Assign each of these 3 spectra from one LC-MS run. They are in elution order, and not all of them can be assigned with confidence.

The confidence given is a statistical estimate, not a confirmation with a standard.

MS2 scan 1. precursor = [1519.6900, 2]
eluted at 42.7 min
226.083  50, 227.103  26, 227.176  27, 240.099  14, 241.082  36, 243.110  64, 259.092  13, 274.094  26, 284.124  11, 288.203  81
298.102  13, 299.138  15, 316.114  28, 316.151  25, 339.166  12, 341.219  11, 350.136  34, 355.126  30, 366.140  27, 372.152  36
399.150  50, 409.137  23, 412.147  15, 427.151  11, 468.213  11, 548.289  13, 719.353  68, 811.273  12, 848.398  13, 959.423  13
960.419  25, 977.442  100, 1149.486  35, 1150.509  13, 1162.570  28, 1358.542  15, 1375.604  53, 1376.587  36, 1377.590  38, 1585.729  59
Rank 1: LLNQEEGEYYNVPIPEGDEEGNMELR via the M+1 peak (60%); alternatively LLNQEEGEYYN(deam)VPIPEGDEEGNMELR (20%); alternatively LLNQ(deam)EEGEYYNVPIPEGDEEGNMELR (10%)
Peak annotations (top candidate):
226.083  50 <?>, 227.103  26 <int(PE)>, 227.176  27 <b2>, 240.099  14 <?>, 241.082  36 <int(EE-H2O)>, 243.110  64 <int(NQ)>, 259.092  13 <int(EE)>, 274.094  26 <?>, 284.124  11 <int(PEG)>, 288.203  81 <y2>
298.102  13 <int(EEG-H2O)>, 299.138  15 <?>, 316.114  28 <int(EEG)>, 316.151  25 <?>, 339.166  12 <?>, 341.219  11 <b3>, 350.136  34 <int(GEY)>, 355.126  30 <?>, 366.140  27 <?>, 372.152  36 <int(NQE)>
399.150  50 <int(PEGD)>, 409.137  23 <?>, 412.147  15 <?>, 427.151  11 <?>, 468.213  11 <?>, 548.289  13 <y4>, 719.353  68 <y6>, 811.273  12 <?>, 848.398  13 <y7>, 959.423  13 <y8-H2O>
960.419  25 <y8-NH3>, 977.442  100 <y8>, 1149.486  35 <y10>, 1150.509  13 <?>, 1162.570  28 <?>, 1358.542  15 <y12-NH3>, 1375.604  53 <y12>, 1376.587  36 <?>, 1377.590  38 <?>, 1585.729  59 <y14>

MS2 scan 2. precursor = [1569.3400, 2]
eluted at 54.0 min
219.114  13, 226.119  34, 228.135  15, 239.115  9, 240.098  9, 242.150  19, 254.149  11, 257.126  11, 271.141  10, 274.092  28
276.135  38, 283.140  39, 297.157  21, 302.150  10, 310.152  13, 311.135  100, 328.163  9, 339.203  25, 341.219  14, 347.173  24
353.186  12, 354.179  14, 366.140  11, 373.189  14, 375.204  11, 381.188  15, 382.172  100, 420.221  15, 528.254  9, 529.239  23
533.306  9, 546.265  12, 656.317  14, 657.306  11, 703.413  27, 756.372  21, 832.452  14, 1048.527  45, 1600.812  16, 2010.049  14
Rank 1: QAGAAFQVLQLPQALPIQVDSEEGLLSTGR via the M+1 peak (90%)
PTMs: none | Chemical formula: C138H226N38O45
Peak annotations:
219.114  13 <int(AF)>, 226.119  34 <int(PQ)>, 228.135  15 <int(QV)>, 239.115  9 <b3-H2O>, 240.098  9 <b3-NH3>, 242.150  19 <int(LQ)>, 254.149  11 <?>, 257.126  11 <b3>, 271.141  10 <int(AGAA)>, 274.092  28 <?>
276.135  38 <int(FQ)>, 283.140  39 <?>, 297.157  21 <int(PQA)>, 302.150  10 <?>, 310.152  13 <b4-H2O>, 311.135  100 <b4-NH3>, 328.163  9 <b4>, 339.203  25 <int(QLP)>, 341.219  14 <int(QVL)>, 347.173  24 <int(AFQ)>
353.186  12 <?>, 354.179  14 <?>, 366.140  11 <?>, 373.189  14 <?>, 375.204  11 <int(FQV)>, 381.188  15 <b5-H2O>, 382.172  100 <b5-NH3>, 420.221  15 <y4>, 528.254  9 <b6-H2O>, 529.239  23 <b6-NH3>
533.306  9 <y5>, 546.265  12 <b6>, 656.317  14 <b7-H2O>, 657.306  11 <b7-NH3>, 703.413  27 <y7>, 756.372  21 <b8-NH3>, 832.452  14 <y8>, 1048.527  45 <y10>, 1600.812  16 <y15>, 2010.049  14 <y19>

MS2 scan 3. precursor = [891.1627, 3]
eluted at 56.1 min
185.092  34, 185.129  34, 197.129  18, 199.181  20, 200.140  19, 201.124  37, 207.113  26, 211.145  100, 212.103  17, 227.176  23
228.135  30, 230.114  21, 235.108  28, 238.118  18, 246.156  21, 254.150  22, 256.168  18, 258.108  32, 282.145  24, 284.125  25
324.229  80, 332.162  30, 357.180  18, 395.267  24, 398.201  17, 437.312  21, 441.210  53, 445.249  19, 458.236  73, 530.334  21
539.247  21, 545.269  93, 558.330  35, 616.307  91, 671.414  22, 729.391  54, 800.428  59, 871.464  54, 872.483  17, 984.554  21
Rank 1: AYPLLLGSNIGTTTTALLAALASPADR (90%)
PTMs: none | Chemical formula: C119H199N31O38 | Mass error: +2.6 ppm
Peak annotations:
185.092  34 <int(SP)>, 185.129  34 <int(AL)>, 197.129  18 <?>, 199.181  20 <int(LL-CO)>, 200.140  19 <int(NI-CO)>, 201.124  37 <?>, 207.113  26 <a2>, 211.145  100 <int(PL)>, 212.103  17 <?>, 227.176  23 <int(LL)>
228.135  30 <int(NI)>, 230.114  21 <?>, 235.108  28 <b2>, 238.118  18 <?>, 246.156  21 <?>, 254.150  22 <?>, 256.168  18 <int(LAA)>, 258.108  32 <?>, 282.145  24 <?>, 284.125  25 <int(PAD)>
324.229  80 <int(PLL)>, 332.162  30 <b3>, 357.180  18 <?>, 395.267  24 <?>, 398.201  17 <?>, 437.312  21 <int(PLLL)>, 441.210  53 <y4-NH3>, 445.249  19 <b4>, 458.236  73 <y4>, 530.334  21 <a5>
539.247  21 <?>, 545.269  93 <y5>, 558.330  35 <b5>, 616.307  91 <y6>, 671.414  22 <b6>, 729.391  54 <y7>, 800.428  59 <y8>, 871.464  54 <y9>, 872.483  17 <?>, 984.554  21 <y10>

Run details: Source organism: Homo sapiens. The sample: material: urinary exosomes. Digestion: trypsin. Fragmentation = HCD.